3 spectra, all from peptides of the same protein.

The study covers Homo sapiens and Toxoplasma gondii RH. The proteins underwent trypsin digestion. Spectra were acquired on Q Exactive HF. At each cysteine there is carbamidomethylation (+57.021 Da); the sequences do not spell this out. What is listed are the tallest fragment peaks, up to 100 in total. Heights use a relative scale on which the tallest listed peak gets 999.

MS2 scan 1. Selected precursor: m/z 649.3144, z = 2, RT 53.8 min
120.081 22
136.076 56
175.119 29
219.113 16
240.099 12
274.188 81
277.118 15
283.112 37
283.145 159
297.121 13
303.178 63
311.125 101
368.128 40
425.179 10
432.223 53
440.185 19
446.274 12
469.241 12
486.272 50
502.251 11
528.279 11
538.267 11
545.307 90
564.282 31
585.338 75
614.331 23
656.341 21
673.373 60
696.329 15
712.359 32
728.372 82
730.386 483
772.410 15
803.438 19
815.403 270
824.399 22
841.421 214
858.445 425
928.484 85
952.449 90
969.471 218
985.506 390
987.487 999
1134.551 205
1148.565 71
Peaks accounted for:
175.119 y1
303.178 y2
432.223 y3
545.307 y4
730.386 y6
858.445 y7
987.487 y8
1134.551 y9
440.185 b3
528.279 y4-17
656.341 y5-17
841.421 y7-17
969.471 y8-18
283.145 a2
277.118 internal FE
120.081 F immonium
136.076 Y immonium
Sequence: YFEQGQLEQR 99%
Likely co-fragmented peptide: M(ox)YGLSNQPDVR, 2+, precursor 648.31. Ions: y2 274.188, b3 368.128, y4 486.272, y5 614.331, y6 728.372, y7 815.403, y8 928.484, y9 985.506, y10 1148.565

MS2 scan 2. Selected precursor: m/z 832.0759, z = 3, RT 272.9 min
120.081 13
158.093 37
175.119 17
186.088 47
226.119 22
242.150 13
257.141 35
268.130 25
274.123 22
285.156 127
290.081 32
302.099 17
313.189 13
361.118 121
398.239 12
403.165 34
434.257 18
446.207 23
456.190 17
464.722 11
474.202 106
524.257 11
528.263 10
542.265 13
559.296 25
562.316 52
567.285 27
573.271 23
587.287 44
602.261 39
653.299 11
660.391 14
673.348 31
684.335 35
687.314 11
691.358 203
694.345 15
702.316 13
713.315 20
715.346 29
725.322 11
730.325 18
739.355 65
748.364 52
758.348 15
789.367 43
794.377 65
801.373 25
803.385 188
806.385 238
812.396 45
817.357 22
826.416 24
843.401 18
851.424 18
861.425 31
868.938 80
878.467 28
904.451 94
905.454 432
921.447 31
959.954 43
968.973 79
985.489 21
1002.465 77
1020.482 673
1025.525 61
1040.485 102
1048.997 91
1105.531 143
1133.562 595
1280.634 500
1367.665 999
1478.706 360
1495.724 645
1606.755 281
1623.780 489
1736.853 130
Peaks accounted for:
175.119 y1
434.257 y3
562.316 y4
691.358 y5
806.385 y6
905.454 y7
1020.482 y8
1133.562 y9
567.285 y9^2+
1280.634 y10
1367.665 y11
684.335 y11^2+
1495.724 y12
748.364 y12^2+
1623.780 y13
812.396 y13^2+
1736.853 y14
868.938 y14^2+
904.451 y15^2+
968.973 y16^2+
1048.997 y17^2+
1105.531 y18^2+
186.088 b2
285.156 b3
398.239 b4
687.314 b6
758.348 b7
673.348 y5-18
1002.465 y8-18
1478.706 y12-17
739.355 y12-18^2+
1606.755 y13-17
803.385 y13-18^2+
1040.485 y17-17^2+
268.130 b3-17
158.093 a2
242.150 internal LQ
274.123 internal LC
290.081 internal CE
313.189 internal ALQ
361.118 internal CEA
403.165 internal LCE
474.202 internal LCEA
120.081 F immonium
Sequence: NAVLCEALQQSFLDVDEQMKR 99%

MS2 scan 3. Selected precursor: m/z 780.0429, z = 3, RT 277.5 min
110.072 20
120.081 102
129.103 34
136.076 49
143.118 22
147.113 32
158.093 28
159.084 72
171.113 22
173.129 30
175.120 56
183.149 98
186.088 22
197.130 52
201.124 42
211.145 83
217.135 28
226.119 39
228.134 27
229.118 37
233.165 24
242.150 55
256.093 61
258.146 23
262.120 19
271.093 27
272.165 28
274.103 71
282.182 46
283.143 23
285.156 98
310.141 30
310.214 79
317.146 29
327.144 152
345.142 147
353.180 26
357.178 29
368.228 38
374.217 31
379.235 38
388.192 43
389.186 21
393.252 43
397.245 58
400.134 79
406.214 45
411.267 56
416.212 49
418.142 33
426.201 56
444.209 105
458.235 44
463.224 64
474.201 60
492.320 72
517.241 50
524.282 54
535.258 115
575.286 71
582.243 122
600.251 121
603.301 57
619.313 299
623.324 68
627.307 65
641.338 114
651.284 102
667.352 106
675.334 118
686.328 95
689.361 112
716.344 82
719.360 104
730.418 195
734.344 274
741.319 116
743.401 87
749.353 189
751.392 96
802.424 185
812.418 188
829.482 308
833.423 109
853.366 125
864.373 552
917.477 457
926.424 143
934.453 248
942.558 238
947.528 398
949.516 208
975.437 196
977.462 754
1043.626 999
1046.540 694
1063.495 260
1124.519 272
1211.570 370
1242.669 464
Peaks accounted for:
147.113 y1
406.214 y3
535.258 y4
749.353 y6
864.373 y7
977.462 y8
1124.519 y9
1211.570 y10
734.344 y12^2+
186.088 b2
285.156 b3
129.103 y1-18
389.186 y3-17
517.241 y4-18
741.319 b7-17
158.093 a2
474.201 internal LCEA
120.081 F immonium
Sequence: NAVLCEALQQSFLDVDEQMK 99%

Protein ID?
protein-serine/threonine phosphatase (BN1205_023300, B9Q4R2, Toxoplasma gondii).

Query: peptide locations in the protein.
NAVLCEALQQSFLDVDEQMK (146-165), NAVLCEALQQSFLDVDEQMKR (146-166), YFEQGQLEQR (176-185).

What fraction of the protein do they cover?
31 of its 547 residues (6%).